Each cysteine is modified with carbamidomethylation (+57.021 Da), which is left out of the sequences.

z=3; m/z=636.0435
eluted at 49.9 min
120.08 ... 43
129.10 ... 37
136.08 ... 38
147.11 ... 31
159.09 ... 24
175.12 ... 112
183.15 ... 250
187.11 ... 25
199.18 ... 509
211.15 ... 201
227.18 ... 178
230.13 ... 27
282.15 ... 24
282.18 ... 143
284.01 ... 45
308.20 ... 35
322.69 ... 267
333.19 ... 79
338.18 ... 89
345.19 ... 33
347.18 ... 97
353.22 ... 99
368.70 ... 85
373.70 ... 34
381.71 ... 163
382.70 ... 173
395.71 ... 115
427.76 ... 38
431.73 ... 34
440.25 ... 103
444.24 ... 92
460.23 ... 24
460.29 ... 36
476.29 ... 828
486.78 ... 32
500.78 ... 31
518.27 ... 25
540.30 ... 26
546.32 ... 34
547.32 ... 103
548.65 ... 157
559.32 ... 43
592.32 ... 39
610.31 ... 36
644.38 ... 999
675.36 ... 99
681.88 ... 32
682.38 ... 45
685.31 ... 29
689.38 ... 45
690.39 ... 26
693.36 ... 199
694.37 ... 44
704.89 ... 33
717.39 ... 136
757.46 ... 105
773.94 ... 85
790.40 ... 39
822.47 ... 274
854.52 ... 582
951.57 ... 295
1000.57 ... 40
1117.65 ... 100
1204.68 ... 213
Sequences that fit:
* LLPLAASSTTPPLPSSVVR	90%
Formula: C86H148N22O26 | Theoretical neutral mass: 1905.0935 Da | Protein match: Tigger transposable element-derived protein 3 (TIGD3, Q6B0B8) | Location: 284-302 | Observed mass: 1905.109 Da
Interpreted peaks: y1 175.12, internal LP-CO 183.15, internal SV 187.11, a2 199.18, internal LP 211.15, b2 227.18, internal PLA 282.18, internal PPL 308.20, y6²⁺ 322.69, internal PLAA 353.22, y8²⁺ 427.76, internal PLAAS 440.25, y4 460.29, y9²⁺ 476.29, y5 547.32, y6 644.38, y7 757.46, y8 854.52, y9 951.57

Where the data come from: organism=Homo sapiens. The proteins were cleaved with trypsin. Fragmentation used: HCD.